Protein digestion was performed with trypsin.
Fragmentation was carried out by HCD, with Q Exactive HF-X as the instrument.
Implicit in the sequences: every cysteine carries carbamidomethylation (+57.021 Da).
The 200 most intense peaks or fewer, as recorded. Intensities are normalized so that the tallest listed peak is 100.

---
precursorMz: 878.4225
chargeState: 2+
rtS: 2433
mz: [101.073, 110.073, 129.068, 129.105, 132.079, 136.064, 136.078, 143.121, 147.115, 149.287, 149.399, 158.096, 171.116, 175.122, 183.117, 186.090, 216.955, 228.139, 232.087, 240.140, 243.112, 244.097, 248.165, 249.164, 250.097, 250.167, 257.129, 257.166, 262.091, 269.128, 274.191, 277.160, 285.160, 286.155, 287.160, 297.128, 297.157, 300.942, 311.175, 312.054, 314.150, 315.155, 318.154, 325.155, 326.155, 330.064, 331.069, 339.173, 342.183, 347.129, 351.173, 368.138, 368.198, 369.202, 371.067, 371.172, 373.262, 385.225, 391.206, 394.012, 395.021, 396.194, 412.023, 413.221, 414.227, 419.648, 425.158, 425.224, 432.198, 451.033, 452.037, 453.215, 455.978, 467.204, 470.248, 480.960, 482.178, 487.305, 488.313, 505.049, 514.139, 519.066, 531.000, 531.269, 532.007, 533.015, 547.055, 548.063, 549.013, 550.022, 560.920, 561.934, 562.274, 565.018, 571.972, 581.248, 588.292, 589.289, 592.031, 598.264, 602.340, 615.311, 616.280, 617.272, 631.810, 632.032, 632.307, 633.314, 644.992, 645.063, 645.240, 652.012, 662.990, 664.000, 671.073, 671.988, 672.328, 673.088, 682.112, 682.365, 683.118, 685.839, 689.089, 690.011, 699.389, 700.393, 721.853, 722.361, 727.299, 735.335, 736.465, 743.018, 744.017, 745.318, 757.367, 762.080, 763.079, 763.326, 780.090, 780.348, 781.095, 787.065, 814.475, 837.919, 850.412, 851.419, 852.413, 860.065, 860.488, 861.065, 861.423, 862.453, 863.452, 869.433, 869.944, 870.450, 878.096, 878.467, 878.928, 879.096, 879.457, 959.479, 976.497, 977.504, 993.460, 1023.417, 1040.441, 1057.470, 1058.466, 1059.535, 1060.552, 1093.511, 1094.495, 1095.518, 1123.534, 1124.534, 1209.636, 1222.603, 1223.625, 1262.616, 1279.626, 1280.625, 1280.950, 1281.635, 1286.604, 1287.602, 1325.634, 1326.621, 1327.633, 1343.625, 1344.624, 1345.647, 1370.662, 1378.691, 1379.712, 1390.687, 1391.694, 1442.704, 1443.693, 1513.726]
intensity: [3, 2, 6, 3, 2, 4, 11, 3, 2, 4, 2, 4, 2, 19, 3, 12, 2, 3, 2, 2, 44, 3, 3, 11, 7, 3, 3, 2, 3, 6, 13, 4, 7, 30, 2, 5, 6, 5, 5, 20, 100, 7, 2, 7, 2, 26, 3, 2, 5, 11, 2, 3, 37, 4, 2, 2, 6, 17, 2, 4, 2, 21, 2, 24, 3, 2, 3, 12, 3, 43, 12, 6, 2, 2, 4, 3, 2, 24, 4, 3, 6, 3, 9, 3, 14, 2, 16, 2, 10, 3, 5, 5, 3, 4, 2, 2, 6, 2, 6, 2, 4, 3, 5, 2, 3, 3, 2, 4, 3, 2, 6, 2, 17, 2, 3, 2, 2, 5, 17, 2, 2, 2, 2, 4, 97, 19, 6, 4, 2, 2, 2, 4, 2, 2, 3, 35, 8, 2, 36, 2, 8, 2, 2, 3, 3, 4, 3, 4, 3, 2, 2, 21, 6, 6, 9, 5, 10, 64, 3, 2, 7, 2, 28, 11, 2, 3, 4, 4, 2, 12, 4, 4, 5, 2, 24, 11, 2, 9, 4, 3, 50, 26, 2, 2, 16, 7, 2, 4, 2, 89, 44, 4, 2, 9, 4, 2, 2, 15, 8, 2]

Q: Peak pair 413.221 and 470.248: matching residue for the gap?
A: They sit 57.027 apart, and that matches glycine (G) (residue mass 57.021).

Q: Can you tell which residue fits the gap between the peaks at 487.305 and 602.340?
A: A gap of 115.035 fits aspartate (D), residue mass 115.027.

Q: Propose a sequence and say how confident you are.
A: GANAVGYM[+15.9949]NYPDNVVR
Confidence: firm, 99%

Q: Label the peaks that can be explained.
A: 175.122 = y(1) +R, 274.191 = y(2) +V, 373.262 = y(3) +V, 487.305 = y(4) +N, 602.340 = y(5) +D, 699.389 = y(6) +P, 862.453 = y(7) +Y, 976.497 = y(8) +N, 1123.534 = y(9) +M[+15.9949], 562.274 = y(9)^2, 1286.604 = y(10) +Y, 1343.625 = y(11) +G, 1442.704 = y(12) +V, 721.853 = y(12)^2, 1513.726 = y(13) +A, 757.367 = y(13)^2, 129.068 = b(2) +GA, 243.112 = b(3) +N, 314.150 = b(4) +A, 413.221 = b(5) +V, 470.248 = b(6) +G, 633.314 = b(7) +Y, 780.348 = b(8) +M[+15.9949], 158.096 = y(1)-17, 257.166 = y(2)-17, 682.365 = y(6)-17, 959.479 = y(8)-17, 1059.535 = y(9)-64, 1222.603 = y(10)-64, 1279.626 = y(11)-64, 1378.691 = y(12)-64, 396.194 = b(5)-17, 453.215 = b(6)-17, 616.280 = b(7)-17, 763.326 = b(8)-17, 993.460 = b(10)-64, 101.073 = a(2), 286.155 = a(4), 385.225 = a(5), 143.121 = int(AV-28), 171.116 = int(AV), 186.090 = int(AN), 228.139 = int(AVG), 257.129 = int(ANA), 262.091 = int(M[+15.9949]N), 285.160 = int(NAV), 342.183 = int(NAVG), 391.206 = int(AVGY), 425.158 = int(YM[+15.9949]N), 467.204 = int(VGYM[+15.9949]), 482.178 = int(GYM[+15.9949]N), 136.078 = Imm-Y, 287.160 = a(4) 13C, 315.155 = b(4) 13C, 414.227 = b(5) 13C, 488.313 = y(4) 13C, 700.393 = y(6) 13C, 722.361 = y(12)^2 13C, 863.452 = y(7) 13C, 977.504 = y(8) 13C, 1124.534 = y(9) 13C, 1280.625 = y(11)-64 13C, 1281.635 = y(11)-64 13C2, 1287.602 = y(10) 13C, 1344.624 = y(11) 13C